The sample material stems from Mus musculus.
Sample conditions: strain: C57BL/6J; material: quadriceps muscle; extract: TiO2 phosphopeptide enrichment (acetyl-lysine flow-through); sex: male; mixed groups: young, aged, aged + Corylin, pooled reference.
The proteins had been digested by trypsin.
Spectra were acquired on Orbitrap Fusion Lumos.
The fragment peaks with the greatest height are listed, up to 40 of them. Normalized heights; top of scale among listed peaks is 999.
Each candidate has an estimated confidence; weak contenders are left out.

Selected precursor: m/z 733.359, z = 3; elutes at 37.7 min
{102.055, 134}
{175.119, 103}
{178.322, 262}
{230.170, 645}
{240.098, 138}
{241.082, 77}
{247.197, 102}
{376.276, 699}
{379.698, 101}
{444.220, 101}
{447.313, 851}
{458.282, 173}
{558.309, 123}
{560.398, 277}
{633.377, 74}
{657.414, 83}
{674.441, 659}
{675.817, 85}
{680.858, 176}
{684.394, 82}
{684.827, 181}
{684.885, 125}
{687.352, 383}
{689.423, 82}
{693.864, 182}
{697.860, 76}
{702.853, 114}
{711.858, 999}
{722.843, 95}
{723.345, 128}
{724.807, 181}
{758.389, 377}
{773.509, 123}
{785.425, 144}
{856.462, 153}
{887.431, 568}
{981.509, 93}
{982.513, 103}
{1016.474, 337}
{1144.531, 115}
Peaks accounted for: [(376.276, "y1"), (447.313, "y2"), (560.398, "y3"), (674.441, "y4"), (773.509, "y5"), (558.309, "b3"), (687.352, "b4"), (758.389, "b5"), (887.431, "b6"), (1016.474, "b7"), (1144.531, "b8"), (657.414, "y4-NH3"), (102.055, "immonium E"), (230.170, "tag ion")]
Best hit: [TMT6plex]-QAEEAEEQS[Phospho]NVNLAK[TMT6plex] [90%]
Modifications: a TMT 6/10/11-plex tag on the N-terminus, phosphorylation on S9 and a TMT 6/10/11-plex tag on K15 | Elemental formula: C83[13C]8H151N22[15N]2O36P | Calculated monoisotopic mass: 2197.0670 Da | Backbone bonds with an ion: 11 of 14 | Measured neutral mass: 2197.055 Da | Stretches of unproven order: Q1-E3, S9-N10